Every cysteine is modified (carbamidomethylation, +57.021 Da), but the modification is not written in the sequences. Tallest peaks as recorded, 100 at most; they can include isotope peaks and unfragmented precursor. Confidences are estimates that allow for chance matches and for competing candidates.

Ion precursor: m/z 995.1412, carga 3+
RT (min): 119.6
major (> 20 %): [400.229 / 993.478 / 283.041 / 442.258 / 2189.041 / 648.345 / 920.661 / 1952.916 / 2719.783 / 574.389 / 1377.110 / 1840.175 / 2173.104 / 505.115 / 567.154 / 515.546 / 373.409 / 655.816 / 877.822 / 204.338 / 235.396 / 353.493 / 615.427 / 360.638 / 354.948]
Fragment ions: 400.23 -> y3 +PQR | 648.35 -> y5 +TF | 993.48 -> y8 +PTM(ox) | 2189.04 -> b21
Match: ANQCPVPVSYVPVSFSGNSPTM(ox)TFPQR
Confidence: about even, 60%
Observed mass: 2982.402 Da

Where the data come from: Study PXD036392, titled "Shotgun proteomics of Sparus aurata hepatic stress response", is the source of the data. The material is from Sparus aurata. Liver proteins extracted in urea/thiourea/CHAPS, cleaned up, SP3 digestion with Trypsin/LysC; 500 ng peptides on nanoLC (50 cm C18 EASY-Spray) coupled to Q Exactive, positive-mode DDA top-10 HCD, label-free. The sample: material: liver; trial: net handling; time: 45 days. The proteins underwent trypsin digestion. Spectrometer: Q Exactive.